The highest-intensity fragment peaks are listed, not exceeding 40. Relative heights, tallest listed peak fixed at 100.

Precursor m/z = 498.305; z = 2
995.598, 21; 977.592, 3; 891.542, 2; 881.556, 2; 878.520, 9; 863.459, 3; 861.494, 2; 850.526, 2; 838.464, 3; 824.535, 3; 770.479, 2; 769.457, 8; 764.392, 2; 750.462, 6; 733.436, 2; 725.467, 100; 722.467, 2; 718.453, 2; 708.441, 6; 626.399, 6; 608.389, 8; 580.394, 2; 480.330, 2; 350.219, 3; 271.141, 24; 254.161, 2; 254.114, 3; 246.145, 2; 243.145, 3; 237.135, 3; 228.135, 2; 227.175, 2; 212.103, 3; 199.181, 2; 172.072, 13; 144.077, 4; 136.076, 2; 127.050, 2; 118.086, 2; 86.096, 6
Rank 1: NGVPRLLQV, almost certain, 99%
Elemental formula: C44H78N14O12
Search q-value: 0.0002
Source protein: Plakophilin-2 (PKP2, Q99959)
Location: 437-445
Taxon: Homo sapiens
Measured neutral mass: 994.595 Da
Assigned peaks:
118.086,y1+
246.145,y2+
725.467,y6+
824.535,y7+
881.556,y8+
172.072,b2+
271.141,b3+
750.462,b7+
878.520,b8+
228.135,y2-H2O+
708.441,y6-NH3+
254.114,b3-NH3+
733.436,b7-NH3+
861.494,b8-NH3+
144.077,a2+
243.145,a3+
722.467,a7+
850.526,a8+
995.598,parent+
199.181,LL-CO internal
227.175,LL internal
254.161,PR internal
480.330,PRLL internal
608.389,PRLLQ internal
86.096,imm L/I

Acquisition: Species: Homo sapiens. Conditions of this sample: run type: fraction series; strain: SK-N-MC expressing HLA-A*02:01; material: cells; health: Ewing sarcoma; treatment: untreated; extract: HLA class I peptides (bb7.2 immunoprecipitation); fraction: 4. A protease was not used on the sample before the peptides were measured. Spectrometer: Orbitrap Fusion.